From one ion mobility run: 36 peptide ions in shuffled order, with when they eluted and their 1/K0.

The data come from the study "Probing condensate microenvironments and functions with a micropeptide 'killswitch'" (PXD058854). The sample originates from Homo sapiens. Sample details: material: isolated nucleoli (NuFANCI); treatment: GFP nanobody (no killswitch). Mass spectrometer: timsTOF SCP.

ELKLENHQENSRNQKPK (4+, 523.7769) RT 11.1 min; 1/K0 = 0.796
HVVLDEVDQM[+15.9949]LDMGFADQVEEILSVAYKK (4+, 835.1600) RT 62.8 min; 1/K0 = 1.018
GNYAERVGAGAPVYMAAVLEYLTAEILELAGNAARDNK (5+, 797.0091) RT 65.3 min; 1/K0 = 1.063
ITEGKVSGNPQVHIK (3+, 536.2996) RT 17.2 min; 1/K0 = 0.813
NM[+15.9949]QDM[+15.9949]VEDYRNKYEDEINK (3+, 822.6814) RT 24.7 min; 1/K0 = 0.955
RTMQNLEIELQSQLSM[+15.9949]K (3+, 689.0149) RT 40.4 min; 1/K0 = 0.923
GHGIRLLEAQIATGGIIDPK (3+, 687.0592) RT 41.4 min; 1/K0 = 0.998
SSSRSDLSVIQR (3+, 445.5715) RT 19.4 min; 1/K0 = 0.738
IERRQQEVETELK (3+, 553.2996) RT 14.8 min; 1/K0 = 0.830
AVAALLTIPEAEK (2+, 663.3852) RT 42.4 min; 1/K0 = 0.969
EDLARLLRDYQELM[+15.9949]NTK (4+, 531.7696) RT 44.5 min; 1/K0 = 0.795
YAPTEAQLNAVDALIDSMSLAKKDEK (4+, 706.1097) RT 55.0 min; 1/K0 = 0.914
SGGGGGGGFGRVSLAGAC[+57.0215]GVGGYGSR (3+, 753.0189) RT 32.3 min; 1/K0 = 1.049
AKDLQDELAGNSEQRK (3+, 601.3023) RT 18.0 min; 1/K0 = 0.871
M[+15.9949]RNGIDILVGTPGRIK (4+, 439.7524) RT 33.6 min; 1/K0 = 0.766
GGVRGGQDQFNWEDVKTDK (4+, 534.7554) RT 26.6 min; 1/K0 = 0.804
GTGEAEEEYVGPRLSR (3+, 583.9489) RT 24.2 min; 1/K0 = 0.858
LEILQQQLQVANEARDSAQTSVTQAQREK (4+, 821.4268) RT 40.3 min; 1/K0 = 1.033
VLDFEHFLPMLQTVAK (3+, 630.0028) RT 60.9 min; 1/K0 = 0.895
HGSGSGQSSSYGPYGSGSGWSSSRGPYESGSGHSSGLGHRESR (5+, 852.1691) RT 19.7 min; 1/K0 = 1.058
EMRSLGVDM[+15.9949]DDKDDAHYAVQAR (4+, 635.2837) RT 27.0 min; 1/K0 = 0.884
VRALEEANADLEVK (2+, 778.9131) RT 27.0 min; 1/K0 = 1.063
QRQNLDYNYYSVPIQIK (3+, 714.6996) RT 39.5 min; 1/K0 = 0.851
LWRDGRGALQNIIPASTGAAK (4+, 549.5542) RT 36.4 min; 1/K0 = 0.842
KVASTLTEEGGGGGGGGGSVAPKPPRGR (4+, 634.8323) RT 16.7 min; 1/K0 = 0.933
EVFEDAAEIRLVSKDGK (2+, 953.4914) RT 33.9 min; 1/K0 = 1.196
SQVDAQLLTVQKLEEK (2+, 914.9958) RT 36.3 min; 1/K0 = 1.204
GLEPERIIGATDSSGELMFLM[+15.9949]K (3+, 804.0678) RT 48.4 min; 1/K0 = 0.947
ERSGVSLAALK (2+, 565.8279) RT 24.7 min; 1/K0 = 0.879
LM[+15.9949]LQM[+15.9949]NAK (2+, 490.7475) RT 28.5 min; 1/K0 = 0.833
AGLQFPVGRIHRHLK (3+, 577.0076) RT 24.5 min; 1/K0 = 0.812
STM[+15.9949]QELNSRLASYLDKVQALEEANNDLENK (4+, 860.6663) RT 48.8 min; 1/K0 = 1.046
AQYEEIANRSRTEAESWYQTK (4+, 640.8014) RT 32.0 min; 1/K0 = 0.852
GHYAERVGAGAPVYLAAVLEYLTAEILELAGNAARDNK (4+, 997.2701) RT 65.2 min; 1/K0 = 1.219
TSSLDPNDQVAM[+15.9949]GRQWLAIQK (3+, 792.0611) RT 37.6 min; 1/K0 = 0.923
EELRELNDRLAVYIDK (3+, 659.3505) RT 38.0 min; 1/K0 = 0.888